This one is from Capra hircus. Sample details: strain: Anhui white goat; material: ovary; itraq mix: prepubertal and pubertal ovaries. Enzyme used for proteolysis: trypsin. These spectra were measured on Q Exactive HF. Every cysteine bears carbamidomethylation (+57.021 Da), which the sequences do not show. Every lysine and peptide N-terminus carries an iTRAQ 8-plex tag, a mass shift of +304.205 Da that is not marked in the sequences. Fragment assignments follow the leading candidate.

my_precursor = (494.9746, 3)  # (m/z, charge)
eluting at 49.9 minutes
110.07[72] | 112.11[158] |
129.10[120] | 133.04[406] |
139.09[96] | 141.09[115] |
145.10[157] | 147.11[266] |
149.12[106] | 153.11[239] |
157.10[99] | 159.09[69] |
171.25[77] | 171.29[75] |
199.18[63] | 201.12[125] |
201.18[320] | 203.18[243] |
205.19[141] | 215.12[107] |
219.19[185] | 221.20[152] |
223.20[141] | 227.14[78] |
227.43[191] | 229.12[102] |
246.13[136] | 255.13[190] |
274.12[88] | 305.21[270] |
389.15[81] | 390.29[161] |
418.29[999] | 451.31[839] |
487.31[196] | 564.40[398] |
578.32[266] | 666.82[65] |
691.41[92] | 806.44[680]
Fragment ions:
mz,ion
133.04,imm(C(cam))
305.21,cleaved tag
418.29,b1
451.31,y1
564.40,y2
578.32,b2
691.41,b3
806.44,b4
Suggested sequence: ICLDILK
Assignment confidence: 65%
Close rivals: LCLDLLK (35%)
The I/L forms fit the peaks equally well.
Observed mass: 1481.902 Da